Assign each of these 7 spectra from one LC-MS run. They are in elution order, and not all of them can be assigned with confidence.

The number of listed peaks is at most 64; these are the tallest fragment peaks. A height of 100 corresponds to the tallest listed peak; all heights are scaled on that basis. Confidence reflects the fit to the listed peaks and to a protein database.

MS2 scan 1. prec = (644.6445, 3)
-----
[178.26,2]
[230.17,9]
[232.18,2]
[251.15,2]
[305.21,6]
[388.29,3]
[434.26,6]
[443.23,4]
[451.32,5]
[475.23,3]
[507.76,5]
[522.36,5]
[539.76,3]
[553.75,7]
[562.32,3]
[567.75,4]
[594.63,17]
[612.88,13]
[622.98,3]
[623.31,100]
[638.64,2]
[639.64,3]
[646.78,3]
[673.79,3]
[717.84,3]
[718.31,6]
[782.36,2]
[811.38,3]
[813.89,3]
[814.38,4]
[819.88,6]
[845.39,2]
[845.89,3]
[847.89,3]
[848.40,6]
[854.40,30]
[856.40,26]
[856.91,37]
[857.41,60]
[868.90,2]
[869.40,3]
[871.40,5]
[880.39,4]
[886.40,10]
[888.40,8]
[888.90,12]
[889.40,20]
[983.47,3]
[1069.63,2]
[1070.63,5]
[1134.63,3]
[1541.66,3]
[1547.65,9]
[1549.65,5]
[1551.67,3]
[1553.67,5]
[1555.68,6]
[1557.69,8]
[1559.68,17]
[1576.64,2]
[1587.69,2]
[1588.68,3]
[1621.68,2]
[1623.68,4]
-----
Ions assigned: 451.32: y1+ +K[TMTpro]; 522.36: y2+ +A; 475.23: y5++ +E[Cation:Na]M[Oxidation]E; 539.76: y6++ +E; 434.26: b1+ +[TMTpro]-E; 562.32: b2+ +Q; 983.47: b5+ +YEE; 443.23: y5-CH4SO++; 507.76: y6-CH4SO++; 623.31: prec-CH4SO+++; 638.64: prec-H2O+++; 305.21: intact tag
First choice: [TMTpro]-EQYEEEM[Oxidation]EAK[TMTpro] plus a sodium ion in place of a proton (+21.982 Da), site not determined
Estimated confidence: 0.40
Next best: something else, 0.60

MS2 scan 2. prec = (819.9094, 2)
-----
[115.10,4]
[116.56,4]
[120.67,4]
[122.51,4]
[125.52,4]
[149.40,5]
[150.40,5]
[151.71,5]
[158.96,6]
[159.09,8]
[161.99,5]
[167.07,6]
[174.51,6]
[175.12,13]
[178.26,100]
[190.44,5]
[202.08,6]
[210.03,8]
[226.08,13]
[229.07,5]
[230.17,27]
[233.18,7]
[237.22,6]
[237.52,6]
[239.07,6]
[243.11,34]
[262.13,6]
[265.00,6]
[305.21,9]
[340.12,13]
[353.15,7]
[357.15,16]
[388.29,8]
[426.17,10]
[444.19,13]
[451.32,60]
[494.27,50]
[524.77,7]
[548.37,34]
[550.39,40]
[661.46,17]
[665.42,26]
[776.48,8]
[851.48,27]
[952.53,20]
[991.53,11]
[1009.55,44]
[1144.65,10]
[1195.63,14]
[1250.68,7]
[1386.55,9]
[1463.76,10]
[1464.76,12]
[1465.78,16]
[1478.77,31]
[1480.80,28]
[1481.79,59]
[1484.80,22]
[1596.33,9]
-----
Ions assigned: 451.32: y1+ +K[TMTpro]; 550.39: y2+ +V; 665.42: y3+ +D; 851.48: y5+ +GE; 952.53: y6+ +T; 1009.55: y7+ +G; 1195.63: y8+ +W; 243.11: b2+ +NQ; 357.15: b3+ +N; 444.19: b4+ +S; 991.53: y7-H2O+; 226.08: b2-NH3+; 340.12: b3-NH3+; 426.17: b4-H2O+; 159.09: imm(W); 305.21: intact tag
First choice: NQNSWGTGEDVK[TMTpro]
Estimated confidence: 0.99
Next best: none

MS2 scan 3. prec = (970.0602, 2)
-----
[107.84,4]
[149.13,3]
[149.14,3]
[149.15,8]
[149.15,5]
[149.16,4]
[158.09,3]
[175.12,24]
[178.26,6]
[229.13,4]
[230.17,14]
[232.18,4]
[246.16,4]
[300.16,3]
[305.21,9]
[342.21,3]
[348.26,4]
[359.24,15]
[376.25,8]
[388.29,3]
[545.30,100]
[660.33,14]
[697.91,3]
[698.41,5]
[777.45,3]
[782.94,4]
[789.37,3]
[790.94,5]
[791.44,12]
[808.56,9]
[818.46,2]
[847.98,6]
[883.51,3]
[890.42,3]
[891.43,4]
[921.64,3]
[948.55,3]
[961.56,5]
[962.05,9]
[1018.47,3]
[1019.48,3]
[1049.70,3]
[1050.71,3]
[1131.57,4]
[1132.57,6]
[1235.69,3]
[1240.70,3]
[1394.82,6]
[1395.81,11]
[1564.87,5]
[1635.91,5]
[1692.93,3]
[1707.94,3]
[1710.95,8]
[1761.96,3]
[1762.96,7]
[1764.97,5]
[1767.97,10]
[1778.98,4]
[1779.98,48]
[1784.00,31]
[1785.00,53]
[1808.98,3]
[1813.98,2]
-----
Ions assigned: 175.12: y1+ +R; 246.16: y2+ +A; 359.24: y3+ +L; 545.30: y5+ +GE; 660.33: y6+ +N[Deamidated]; 789.37: y7+ +E; 890.42: y8+ +T; 1131.57: y10+ +LQ; 376.25: b1+ +[TMTpro]-A; 808.56: b2+ +K[TMTpro]; 921.64: b3+ +L; 1049.70: b4+ +Q; 1394.82: b7+ +TEN[Deamidated]; 697.91: b7++; 790.94: b9++ +GE; 158.09: y1-NH3+; 229.13: y2-NH3+; 342.21: y3-NH3+; 348.26: a1+; 300.16: internal GEL; 305.21: intact tag; 1050.71: b4+ isotope
First choice: [TMTpro]-AK[TMTpro]LQTEN[Deamidated]GELAR
Estimated confidence: 0.99
Next best: none

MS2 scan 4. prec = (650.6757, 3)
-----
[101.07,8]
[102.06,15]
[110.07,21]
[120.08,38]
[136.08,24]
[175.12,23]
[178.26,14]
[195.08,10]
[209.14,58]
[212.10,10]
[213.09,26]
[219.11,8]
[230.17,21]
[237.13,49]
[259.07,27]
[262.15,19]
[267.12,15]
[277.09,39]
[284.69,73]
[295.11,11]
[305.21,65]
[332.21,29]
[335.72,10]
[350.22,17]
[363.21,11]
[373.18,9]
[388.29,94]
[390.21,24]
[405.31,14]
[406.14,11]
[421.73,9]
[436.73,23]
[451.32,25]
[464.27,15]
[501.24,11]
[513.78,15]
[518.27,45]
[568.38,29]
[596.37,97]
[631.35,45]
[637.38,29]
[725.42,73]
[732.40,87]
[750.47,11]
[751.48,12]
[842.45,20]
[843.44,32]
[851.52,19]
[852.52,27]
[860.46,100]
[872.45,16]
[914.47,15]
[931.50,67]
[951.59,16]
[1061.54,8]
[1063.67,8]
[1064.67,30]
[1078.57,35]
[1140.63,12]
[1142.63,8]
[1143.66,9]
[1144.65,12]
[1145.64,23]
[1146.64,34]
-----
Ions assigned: 175.12: y1+ +R; 262.15: y2+ +S; 390.21: y3+ +Q; 518.27: y4+ +Q; 631.35: y5+ +L; 732.40: y6+ +T; 860.46: y7+ +Q; 931.50: y8+ +A; 1078.57: y9+ +F; 596.37: b2+ +K[TMTpro]Y; 725.42: b3+ +E; 363.21: b3++; 872.45: b4+ +M[Oxidation]; 436.73: b4++; 373.18: y3-NH3+; 501.24: y4-NH3+; 842.45: y7-H2O+; 843.44: y7-NH3+; 421.73: y7-H2O++; 914.47: y8-NH3+; 1061.54: y9-NH3+; 405.31: a1+; 568.38: a2+; 219.11: internal FA; 259.07: internal EM[Oxidation]-H2O; 267.12: internal M[Oxidation]F-CO; 277.09: internal EM[Oxidation]; 295.11: internal M[Oxidation]F; 101.07: imm(Q); 102.06: imm(E); 120.08: imm(F); 136.08: imm(Y); 305.21: intact tag
First choice: K[TMTpro]YEM[Oxidation]FAQTLQQSR
Estimated confidence: 0.90
Next best: [TMTpro]-KYEM[Oxidation]FAQTLQQSR, 0.05
The site of the modification is ambiguous.

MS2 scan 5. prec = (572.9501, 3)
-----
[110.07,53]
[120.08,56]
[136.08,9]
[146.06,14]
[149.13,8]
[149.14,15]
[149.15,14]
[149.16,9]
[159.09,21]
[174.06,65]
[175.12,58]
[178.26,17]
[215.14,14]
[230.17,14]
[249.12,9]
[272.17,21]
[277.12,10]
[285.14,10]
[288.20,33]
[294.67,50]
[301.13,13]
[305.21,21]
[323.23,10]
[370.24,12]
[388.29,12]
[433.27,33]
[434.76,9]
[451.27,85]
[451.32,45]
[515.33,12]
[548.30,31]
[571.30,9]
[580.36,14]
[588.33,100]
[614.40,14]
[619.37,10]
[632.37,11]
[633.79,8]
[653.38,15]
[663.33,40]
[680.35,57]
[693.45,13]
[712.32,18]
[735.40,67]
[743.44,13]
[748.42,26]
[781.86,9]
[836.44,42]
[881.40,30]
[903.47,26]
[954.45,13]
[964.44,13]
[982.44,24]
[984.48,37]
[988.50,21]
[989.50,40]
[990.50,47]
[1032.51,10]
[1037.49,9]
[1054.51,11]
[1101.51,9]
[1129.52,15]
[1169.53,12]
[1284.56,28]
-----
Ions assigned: 175.12: y1+ +R; 288.20: y2+ +L; 451.27: y3+ +Y; 588.33: y4+ +H; 294.67: y4++; 735.40: y5+ +F; 836.44: y6+ +T; 1054.51: y7+ +W[Dioxidation]; 1169.53: y8+ +D; 1284.56: y9+ +D; 433.27: b1+ +[TMTpro]-Q; 548.30: b2+ +D; 663.33: b3+ +D; 881.40: b4+ +W[Dioxidation]; 982.44: b5+ +T; 1129.52: b6+ +F; 633.79: b7++ +H; 571.30: y4-NH3+; 1037.49: y7-NH3+; 964.44: b5-H2O+; 954.45: a5+; 1101.51: a6+; 249.12: internal TF; 285.14: internal FH; 301.13: internal HY; 110.07: imm(H); 120.08: imm(F); 136.08: imm(Y); 159.09: imm(W); 305.21: intact tag
First choice: [TMTpro]-QDDW[Dioxidation]TFHYLR
Estimated confidence: 0.90
Next best: none

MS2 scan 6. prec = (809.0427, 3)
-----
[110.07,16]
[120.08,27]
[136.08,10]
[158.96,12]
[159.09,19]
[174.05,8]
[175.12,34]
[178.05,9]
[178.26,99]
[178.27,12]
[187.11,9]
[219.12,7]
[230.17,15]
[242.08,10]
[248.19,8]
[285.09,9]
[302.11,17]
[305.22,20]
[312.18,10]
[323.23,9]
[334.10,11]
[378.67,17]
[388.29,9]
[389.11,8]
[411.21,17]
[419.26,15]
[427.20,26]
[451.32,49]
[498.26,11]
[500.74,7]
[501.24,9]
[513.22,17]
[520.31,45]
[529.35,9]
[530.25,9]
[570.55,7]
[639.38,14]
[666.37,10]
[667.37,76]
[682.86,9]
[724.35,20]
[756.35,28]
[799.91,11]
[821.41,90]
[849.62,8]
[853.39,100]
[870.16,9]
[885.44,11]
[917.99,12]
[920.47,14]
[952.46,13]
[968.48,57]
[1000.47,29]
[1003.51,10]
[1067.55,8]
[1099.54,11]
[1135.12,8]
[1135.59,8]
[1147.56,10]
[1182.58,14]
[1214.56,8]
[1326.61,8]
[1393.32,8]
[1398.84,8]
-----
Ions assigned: 175.12: y1+ +R; 312.18: y2+ +H; 498.26: y3+ +W; 724.35: y5+ +PE; 821.41: y6+ +P; 411.21: y6++; 920.47: y7+ +V; 419.26: b1+ +[TMTpro]-N; 520.31: b2+ +T; 667.37: b3+ +F; 885.44: b4+ +W[Dioxidation]; 1000.47: b5+ +D; 1099.54: b6+ +V; 1214.56: b7+ +D; 1003.51: y8-CH4SO+; 1147.56: y10-CH4SO+; 639.38: a3+; 110.07: imm(H); 120.08: imm(F); 159.09: imm(W); 305.22: intact tag
First choice: [TMTpro]-NTFW[Dioxidation]DVDGSM[Oxidation]VPPEWHR
Estimated confidence: 0.65
Next best: [TMTpro]-NTFWDVDGSM[Oxidation]VPPEW[Dioxidation]HR, 0.25
The site of the modification is ambiguous.

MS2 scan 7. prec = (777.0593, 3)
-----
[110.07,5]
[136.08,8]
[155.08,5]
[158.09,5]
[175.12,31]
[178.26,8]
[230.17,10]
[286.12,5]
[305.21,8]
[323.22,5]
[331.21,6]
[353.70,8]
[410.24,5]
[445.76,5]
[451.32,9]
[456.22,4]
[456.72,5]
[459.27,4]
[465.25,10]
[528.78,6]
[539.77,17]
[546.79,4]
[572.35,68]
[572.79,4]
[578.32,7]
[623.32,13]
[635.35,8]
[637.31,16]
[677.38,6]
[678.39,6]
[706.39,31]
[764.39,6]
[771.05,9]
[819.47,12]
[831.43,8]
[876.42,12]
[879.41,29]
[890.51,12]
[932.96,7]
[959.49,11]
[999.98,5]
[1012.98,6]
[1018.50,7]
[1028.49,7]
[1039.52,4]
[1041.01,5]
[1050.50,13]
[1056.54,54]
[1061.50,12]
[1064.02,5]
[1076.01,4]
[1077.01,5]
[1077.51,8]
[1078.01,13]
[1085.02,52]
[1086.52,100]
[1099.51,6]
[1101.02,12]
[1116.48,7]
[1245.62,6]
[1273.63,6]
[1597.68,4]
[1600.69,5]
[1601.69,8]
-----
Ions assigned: 175.12: y1+ +R; 331.21: y3+ +GV; 459.27: y4+ +Q; 572.35: y5+ +L; 831.43: y8+ +GSD; 959.49: y10+ +GA; 1056.54: y11+ +P; 528.78: y11++; 876.42: y18++; 932.96: y19++ +I; 465.25: b1+ +[TMTpro]-C[Carbamidomethyl]; 578.32: b2+ +I; 635.35: b3+ +G; 706.39: b4+ +A; 819.47: b5+ +I; 890.51: b6+ +A; 1273.63: b9+ +MTE[Cation:Na]; 158.09: y1-NH3+; 1039.52: y11-NH3+; 771.05: prec-H2O+++; 305.21: intact tag
First choice: [TMTpro]-C[Carbamidomethyl]IGAIAMTEPGAGSDLQGVR with a sodium ion in place of a proton (+21.982 Da); the site is not settled
Estimated confidence: 0.90
Next best: none

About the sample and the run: Organism: Mus musculus. Experimental condition: material: heart. Proteins were subjected to digestion with trypsin. Acquisition details: instrument Orbitrap Fusion Lumos, fragmentation HCD.